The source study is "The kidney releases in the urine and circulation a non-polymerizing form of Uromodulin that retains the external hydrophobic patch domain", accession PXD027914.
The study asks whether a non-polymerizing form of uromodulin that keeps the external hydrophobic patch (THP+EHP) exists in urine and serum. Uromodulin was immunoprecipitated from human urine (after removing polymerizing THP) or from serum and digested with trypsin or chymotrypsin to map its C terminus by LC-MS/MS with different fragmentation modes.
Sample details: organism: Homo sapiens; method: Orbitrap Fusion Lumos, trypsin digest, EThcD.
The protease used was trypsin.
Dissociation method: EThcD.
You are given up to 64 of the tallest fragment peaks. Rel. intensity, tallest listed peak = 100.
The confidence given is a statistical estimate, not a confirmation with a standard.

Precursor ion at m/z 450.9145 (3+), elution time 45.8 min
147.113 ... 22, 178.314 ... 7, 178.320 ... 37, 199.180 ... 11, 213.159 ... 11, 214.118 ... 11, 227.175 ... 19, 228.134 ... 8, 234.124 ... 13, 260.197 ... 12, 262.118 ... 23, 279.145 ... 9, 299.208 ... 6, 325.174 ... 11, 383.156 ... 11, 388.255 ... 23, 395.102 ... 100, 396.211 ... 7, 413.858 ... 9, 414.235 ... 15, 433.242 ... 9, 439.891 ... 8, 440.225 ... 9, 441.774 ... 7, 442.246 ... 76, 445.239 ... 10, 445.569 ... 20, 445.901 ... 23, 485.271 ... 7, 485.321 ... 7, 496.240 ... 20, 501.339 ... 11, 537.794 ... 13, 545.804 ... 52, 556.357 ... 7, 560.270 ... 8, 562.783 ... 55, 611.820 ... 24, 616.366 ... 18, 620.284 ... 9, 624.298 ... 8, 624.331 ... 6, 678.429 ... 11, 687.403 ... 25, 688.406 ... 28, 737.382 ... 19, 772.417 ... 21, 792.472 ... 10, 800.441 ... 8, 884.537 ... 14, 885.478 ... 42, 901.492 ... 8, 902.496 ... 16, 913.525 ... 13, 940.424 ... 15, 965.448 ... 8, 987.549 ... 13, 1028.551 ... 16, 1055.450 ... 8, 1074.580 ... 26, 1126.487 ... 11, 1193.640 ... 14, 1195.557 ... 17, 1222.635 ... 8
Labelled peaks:
a2	199.18
b2	227.18
parent-NH3³⁺	445.24
z5	560.27
y10²⁺	562.78
c6	678.43
c7	792.47
c11	1193.64
z11+H	1222.64
Shortlist: {"LIVTPHNAWGSR": "highly likely"}
Mods: none
Molecular formula: C61H95N19O16
Calculated monoisotopic mass: 1349.7204 Da
Matched intensity: 13%
Bond coverage: 4 of 11
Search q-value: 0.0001
Observed mass: 1349.722 Da